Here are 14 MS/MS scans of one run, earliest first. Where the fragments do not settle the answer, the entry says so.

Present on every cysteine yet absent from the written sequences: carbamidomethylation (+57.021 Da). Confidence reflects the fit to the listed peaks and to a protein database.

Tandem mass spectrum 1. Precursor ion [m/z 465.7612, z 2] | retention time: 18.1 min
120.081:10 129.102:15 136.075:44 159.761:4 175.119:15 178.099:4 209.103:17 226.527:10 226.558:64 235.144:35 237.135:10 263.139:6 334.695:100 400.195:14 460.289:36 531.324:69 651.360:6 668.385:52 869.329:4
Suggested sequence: YVHAALTR, 99%
Peak assignments:
- 334.70: y6++
- 531.32: y5
- 668.39: y6
- 136.08: imm Y
- 460.29: y4
- 235.14: a2
- 209.10: int(HA)
- 175.12: y1
- 400.20: b3
- 237.14: int(VH)
- 651.36: y6-NH3
- 263.14: b2

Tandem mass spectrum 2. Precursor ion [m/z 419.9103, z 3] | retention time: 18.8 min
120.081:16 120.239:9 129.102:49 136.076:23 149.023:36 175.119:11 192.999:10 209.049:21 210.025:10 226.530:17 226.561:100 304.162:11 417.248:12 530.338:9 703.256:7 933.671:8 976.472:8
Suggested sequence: KIKDNELIER, 90%
Peak assignments:
- 417.25: y3
- 175.12: y1
- 304.16: y2
- 530.34: y4

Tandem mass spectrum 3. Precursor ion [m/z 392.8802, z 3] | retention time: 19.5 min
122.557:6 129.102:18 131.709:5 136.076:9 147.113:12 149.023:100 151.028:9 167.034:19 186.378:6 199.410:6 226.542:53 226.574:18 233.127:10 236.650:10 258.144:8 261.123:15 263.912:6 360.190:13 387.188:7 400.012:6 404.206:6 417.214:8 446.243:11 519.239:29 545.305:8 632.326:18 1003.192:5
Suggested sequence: GKPYVIDQEK, 90%
Peak assignments:
- 519.24: y4
- 129.10: y1-H2O
- 632.33: y5
- 360.19: int(PYV)
- 147.11: y1
- 446.24: b4
- 136.08: imm Y
- 545.31: b5
- 258.14: y2-H2O
- 387.19: y3-NH3

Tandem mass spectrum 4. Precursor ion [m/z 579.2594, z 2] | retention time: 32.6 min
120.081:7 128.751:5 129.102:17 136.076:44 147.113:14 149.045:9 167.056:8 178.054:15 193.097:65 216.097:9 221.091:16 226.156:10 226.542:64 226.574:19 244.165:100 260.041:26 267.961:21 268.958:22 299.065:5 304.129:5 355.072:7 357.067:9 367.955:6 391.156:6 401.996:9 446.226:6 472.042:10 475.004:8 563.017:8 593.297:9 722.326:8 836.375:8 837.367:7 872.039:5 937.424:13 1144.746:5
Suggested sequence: GYTNEFSDPK, 99%
Peak assignments:
- 244.17: y2
- 193.10: a2
- 136.08: imm Y
- 129.10: y1-H2O
- 221.09: b2
- 147.11: y1
- 937.42: y8
- 226.16: y2-H2O
- 593.30: y5
- 216.10: int(TN)
- 836.38: y7
- 722.33: y6
- 120.08: imm F
- 446.23: y4
- 304.13: b3-H2O

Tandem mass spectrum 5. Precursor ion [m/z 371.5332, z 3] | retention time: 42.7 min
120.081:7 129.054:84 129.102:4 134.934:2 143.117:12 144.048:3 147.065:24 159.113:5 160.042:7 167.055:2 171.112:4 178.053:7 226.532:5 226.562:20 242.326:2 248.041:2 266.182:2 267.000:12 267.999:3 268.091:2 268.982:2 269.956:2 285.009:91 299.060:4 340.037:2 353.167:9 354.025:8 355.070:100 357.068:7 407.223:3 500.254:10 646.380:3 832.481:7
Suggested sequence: LGEFSFTRR, 90%
Peak assignments:
- 143.12: a2
- 500.25: y8++
- 120.08: imm F
- 171.11: b2
- 407.22: y6++

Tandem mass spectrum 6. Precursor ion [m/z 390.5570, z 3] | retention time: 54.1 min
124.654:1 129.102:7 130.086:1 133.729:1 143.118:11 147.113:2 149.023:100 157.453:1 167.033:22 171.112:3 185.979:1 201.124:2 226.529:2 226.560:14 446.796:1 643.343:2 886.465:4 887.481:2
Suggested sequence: AVLDKYFSVK, 90%
Peak assignments:
- 143.12: a2
- 129.10: y1-H2O
- 886.47: y7
- 171.11: b2
- 643.34: y5
- 147.11: y1
- 130.09: y1-NH3

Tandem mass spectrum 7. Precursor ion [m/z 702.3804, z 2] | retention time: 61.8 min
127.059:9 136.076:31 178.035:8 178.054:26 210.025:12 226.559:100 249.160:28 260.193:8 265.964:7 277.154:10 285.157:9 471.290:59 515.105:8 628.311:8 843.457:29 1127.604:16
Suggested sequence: IYNGLGLSDPNLK, 90%
Peak assignments:
- 471.29: y4
- 136.08: imm Y
- 843.46: y8
- 249.16: a2
- 1127.60: y11
- 277.15: b2
- 285.16: int(NGL)
- 260.19: y2

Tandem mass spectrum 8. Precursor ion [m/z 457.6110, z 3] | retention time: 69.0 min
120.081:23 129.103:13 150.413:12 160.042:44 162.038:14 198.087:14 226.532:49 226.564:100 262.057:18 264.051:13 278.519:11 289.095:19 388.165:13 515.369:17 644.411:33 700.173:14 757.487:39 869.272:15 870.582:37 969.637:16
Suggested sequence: IGCAVIIEVLKR, 90%
Peak assignments:
- 757.49: y6
- 870.58: y7
- 644.41: y5
- 289.10: int(GCA)
- 515.37: y4
- 969.64: y8
- 388.17: int(GCAV)

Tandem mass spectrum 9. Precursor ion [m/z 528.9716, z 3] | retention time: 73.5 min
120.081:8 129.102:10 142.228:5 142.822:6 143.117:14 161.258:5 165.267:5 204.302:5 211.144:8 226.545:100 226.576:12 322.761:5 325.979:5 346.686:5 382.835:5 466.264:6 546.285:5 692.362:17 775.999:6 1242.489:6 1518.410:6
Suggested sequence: GLPLIGDKVPEFTAK, 60%
Peak assignments:
- 692.36: y6
- 143.12: a2
- 129.10: y1-H2O
- 120.08: imm F
- 466.26: y4
- 346.69: y6++
- 546.29: y10++

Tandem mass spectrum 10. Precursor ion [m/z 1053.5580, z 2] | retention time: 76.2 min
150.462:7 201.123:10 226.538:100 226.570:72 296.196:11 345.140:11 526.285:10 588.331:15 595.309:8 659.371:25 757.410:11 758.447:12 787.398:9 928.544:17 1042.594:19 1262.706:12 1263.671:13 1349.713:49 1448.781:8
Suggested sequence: VTLTENVSGYNGLVANVEVK, 90%
Peak assignments:
- 1349.71: y13
- 659.37: y6
- 1042.59: y10
- 928.54: y9
- 588.33: y5
- 758.45: y7
- 757.41: b7
- 345.14: int(TEN)
- 296.20: b3-H2O
- 201.12: b2
- 526.29: b5-H2O
- 1448.78: y14

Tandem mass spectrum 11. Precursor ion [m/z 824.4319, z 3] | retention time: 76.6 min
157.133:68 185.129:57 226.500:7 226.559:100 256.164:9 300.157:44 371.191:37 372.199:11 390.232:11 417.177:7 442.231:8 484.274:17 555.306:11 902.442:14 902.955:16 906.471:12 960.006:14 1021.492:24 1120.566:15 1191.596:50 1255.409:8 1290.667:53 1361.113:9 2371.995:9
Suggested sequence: AIADLAIANDNVVAVDCDLKGSVK, 99%
Peak assignments:
- 157.13: a2
- 185.13: b2
- 1290.67: y12
- 1191.60: y11
- 371.19: b4
- 1021.49: y9
- 484.27: b5
- 1120.57: y10
- 902.44: y17++
- 906.47: y8
- 555.31: b6
- 390.23: y4
- 256.16: b3

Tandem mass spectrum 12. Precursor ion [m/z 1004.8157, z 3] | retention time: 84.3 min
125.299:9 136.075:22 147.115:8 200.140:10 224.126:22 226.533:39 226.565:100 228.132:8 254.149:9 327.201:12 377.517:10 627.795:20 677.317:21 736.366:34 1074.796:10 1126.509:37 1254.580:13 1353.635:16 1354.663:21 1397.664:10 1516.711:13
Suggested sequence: NLVEIM[Oxidation]ASHENVYVATVSTSDPVDFMK, 90%
Peak assignments:
- 1126.51: y10
- 736.37: y6
- 136.08: imm Y
- 677.32: b12++
- 627.80: b11++
- 1353.64: b12
- 1254.58: b11
- 1516.71: b13
- 327.20: b3
- 200.14: a2
- 1397.66: y13
- 228.13: b2
- 147.12: y1

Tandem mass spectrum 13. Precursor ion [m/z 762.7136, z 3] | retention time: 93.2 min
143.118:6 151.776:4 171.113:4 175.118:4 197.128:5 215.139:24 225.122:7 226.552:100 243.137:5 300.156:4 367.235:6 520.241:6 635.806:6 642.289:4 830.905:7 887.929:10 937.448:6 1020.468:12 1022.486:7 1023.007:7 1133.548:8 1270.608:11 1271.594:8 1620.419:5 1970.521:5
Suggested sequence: EIGLVDFEIHINTLGDTEDR, 90%
Peak assignments:
- 215.14: a2
- 1020.47: y9
- 1270.61: y11
- 887.93: y15++
- 1133.55: y10
- 225.12: b2-H2O
- 1022.49: y18++
- 520.24: y4
- 635.81: y11++
- 143.12: int(IG-CO)
- 937.45: y16++
- 243.14: b2
- 175.12: y1
- 171.11: int(IG)
- 300.16: b3

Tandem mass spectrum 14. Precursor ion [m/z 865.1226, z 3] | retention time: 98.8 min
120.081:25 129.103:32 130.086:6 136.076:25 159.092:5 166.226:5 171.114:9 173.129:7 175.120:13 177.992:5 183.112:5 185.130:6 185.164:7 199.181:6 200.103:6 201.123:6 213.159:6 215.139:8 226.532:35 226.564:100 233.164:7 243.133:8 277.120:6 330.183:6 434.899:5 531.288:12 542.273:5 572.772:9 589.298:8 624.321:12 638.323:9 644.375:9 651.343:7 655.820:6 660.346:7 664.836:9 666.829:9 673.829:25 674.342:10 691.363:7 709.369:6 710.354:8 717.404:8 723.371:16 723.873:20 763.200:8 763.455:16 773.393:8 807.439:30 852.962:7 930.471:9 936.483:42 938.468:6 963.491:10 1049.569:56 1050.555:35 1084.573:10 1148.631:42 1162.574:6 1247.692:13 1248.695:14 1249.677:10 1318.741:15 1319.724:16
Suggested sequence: KAM[Oxidation]LEKGDADSIAVVLEYLDQLR, 99%
Peak assignments:
- 1049.57: y8
- 1148.63: y9
- 936.48: y7
- 807.44: y6
- 673.83: b13++
- 136.08: imm Y
- 723.87: b14++ isotope
- 723.37: b14++
- 1318.74: y11
- 1248.70: y10 isotope
- 1247.69: y10
- 175.12: y1
- 531.29: y4
- 572.77: b11-H2O++
- 638.32: b12++
- 664.84: b13-H2O++
- 930.47: y17-NH3++
- 644.38: y5
- 717.40: b6
- 589.30: b5
- 852.96: y15++
- 183.11: b2-NH3

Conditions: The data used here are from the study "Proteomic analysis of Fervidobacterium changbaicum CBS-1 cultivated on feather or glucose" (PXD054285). The sample material stems from Fervidobacterium changbaicum. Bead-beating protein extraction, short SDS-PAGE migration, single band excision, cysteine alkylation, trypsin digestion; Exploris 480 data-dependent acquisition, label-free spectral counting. Sample conditions: strain: CBS-1; genome: CP026721. The digest was prepared with trypsin. Analysis was carried out on Orbitrap Exploris 480.